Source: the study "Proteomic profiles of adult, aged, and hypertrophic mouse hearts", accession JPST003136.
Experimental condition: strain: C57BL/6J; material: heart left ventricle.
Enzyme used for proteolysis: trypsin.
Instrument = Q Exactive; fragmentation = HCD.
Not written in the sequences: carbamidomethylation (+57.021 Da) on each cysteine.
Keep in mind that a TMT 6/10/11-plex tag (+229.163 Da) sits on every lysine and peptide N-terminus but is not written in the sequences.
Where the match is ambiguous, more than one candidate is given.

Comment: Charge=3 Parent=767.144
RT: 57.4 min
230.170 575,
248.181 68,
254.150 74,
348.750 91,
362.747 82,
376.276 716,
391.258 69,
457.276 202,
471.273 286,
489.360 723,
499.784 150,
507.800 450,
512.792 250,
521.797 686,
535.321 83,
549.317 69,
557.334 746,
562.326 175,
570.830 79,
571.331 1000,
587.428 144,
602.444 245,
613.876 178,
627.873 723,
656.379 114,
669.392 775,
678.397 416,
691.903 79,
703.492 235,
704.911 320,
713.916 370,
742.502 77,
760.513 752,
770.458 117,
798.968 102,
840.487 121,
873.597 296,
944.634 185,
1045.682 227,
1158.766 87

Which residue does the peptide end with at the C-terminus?
The residue is lysine (K).

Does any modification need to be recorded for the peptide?
No, none to report.

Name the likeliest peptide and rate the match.
KHGCTVLTALGTILK (0.99)

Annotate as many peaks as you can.
230.170 whole tag
362.747 b2++
376.276 y1
391.258 b3++
471.273 b4++
489.360 y2
512.792 b5-H2O++
521.797 b5++
562.326 b6-H2O++
571.331 b6++
587.428 b1
602.444 y3
627.873 b7++
669.392 b8-H2O++
678.397 b8++
703.492 y4
704.911 b9-H2O++
713.916 b9++
742.502 y5-H2O
760.513 y5
770.458 b10++
798.968 b11++
840.487 b12-H2O++
873.597 y6
944.634 y7
1045.682 y8
1158.766 y9